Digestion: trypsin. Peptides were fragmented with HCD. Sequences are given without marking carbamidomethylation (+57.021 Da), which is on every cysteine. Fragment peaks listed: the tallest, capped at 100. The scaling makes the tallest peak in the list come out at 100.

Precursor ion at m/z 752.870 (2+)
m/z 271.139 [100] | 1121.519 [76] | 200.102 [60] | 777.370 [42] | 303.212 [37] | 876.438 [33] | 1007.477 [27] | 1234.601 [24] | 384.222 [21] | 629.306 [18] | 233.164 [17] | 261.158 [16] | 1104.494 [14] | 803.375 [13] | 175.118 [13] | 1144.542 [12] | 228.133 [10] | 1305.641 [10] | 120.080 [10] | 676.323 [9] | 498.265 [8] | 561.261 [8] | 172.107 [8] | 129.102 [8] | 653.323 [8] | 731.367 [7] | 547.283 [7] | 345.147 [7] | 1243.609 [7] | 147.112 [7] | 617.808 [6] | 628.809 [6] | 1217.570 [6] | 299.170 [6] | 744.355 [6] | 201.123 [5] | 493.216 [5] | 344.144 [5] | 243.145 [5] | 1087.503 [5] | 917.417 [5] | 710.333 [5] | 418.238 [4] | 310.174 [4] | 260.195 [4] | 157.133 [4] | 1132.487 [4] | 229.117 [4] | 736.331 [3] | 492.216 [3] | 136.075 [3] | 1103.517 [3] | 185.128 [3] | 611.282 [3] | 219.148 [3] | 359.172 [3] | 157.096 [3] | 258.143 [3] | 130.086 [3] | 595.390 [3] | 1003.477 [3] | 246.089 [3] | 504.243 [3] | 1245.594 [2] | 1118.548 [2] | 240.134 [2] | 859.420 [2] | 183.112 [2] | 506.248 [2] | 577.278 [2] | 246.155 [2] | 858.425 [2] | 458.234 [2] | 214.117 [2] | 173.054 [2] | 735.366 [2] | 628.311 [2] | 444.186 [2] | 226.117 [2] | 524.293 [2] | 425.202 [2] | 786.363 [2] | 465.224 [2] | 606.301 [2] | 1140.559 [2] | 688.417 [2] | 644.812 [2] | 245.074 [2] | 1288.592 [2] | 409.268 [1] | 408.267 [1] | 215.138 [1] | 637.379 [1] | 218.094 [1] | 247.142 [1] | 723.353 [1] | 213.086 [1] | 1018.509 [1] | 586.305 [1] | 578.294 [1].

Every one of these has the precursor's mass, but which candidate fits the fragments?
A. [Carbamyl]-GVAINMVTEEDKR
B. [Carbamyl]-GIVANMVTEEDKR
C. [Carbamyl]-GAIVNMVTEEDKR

A ([Carbamyl]-GVAINMVTEEDKR).

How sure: very high
Assignments: 157.133 -> int AI-CO | 172.107 -> a2 | 175.118 -> y1 | 183.112 -> int VT-H2O | 185.128 -> int AI | 200.102 -> b2 | 201.123 -> int VT | 218.094 -> int NM-CO | 228.133 -> int IN | 243.145 -> a3 | 245.074 -> int ED | 246.089 -> int NM | 271.139 -> b3 | 299.170 -> int AIN | 303.212 -> y2 | 359.172 -> int INM | 384.222 -> b4 | 418.238 -> y3 | 498.265 -> b5 | 504.243 -> y8²⁺ | 547.283 -> y4 | 561.261 -> y9²⁺ | 617.808 -> y10²⁺ | 629.306 -> b6 | 644.812 -> y11-NH3²⁺ | 653.323 -> y11²⁺ | 676.323 -> y5 | 744.355 -> precursor-NH3²⁺ | 777.370 -> y6 | 858.425 -> y7-H2O | 876.438 -> y7 | 1007.477 -> y8 | 1087.503 -> b10 | 1103.517 -> y9-H2O | 1104.494 -> y9-NH3 | 1121.519 -> y9 | 1217.570 -> y10-NH3 | 1234.601 -> y10 | 1305.641 -> y11